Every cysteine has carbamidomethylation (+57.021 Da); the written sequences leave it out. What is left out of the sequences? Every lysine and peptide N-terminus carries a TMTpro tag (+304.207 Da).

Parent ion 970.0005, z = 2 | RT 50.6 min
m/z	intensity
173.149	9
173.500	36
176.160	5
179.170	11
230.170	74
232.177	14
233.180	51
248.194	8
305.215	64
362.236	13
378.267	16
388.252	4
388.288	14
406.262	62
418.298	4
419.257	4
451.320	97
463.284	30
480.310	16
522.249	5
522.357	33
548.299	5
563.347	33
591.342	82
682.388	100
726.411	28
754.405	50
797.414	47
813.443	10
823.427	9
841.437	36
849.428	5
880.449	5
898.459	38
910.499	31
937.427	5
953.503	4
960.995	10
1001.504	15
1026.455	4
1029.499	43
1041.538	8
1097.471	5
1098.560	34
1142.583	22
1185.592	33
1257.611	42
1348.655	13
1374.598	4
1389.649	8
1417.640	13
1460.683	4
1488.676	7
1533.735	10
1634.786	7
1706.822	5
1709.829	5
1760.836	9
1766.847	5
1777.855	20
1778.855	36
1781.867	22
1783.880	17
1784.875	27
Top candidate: TGQYSGMLDCAK (very strong)
Formula: C70[13C]14H137N17[15N]4O26S2
Monoisotopic mass: 1937.9836 Da
Mass error: +1.5 ppm
Cleavages seen: 11 of 11
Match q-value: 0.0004
Source protein: Mitochondrial adenyl nucleotide antiporter SLC25A25 (Slc25a25, Q8K3P6)
Protein positions: 313-324
Taxon: Rattus norvegicus
Peak labels: 305.215 is cleaved tag, 378.267 is a1, 406.262 is b1, 451.320 is y1, 463.284 is b2, 522.357 is y2, 563.347 is a3, 591.342 is b3, 682.388 is y3, 726.411 is a4, 754.405 is b4, 797.414 is y4, 813.443 is a5, 823.427 is b5-H2O, 841.437 is b5, 880.449 is b6-H2O, 898.459 is b6, 910.499 is y5, 960.995 is parent-H2O++, 1001.504 is a7, 1029.499 is b7, 1041.538 is y6, 1098.560 is y7, 1142.583 is b8, 1185.592 is y8, 1257.611 is b9, 1348.655 is y9, 1389.649 is a10, 1417.640 is b10, 1460.683 is a11, 1488.676 is b11, 1533.735 is y11

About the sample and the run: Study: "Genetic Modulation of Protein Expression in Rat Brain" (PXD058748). The sample under study is from Rattus norvegicus. The enzyme used for digestion was trypsin. The peptide ions were fragmented by HCD; the mass spectrometer was Orbitrap Fusion.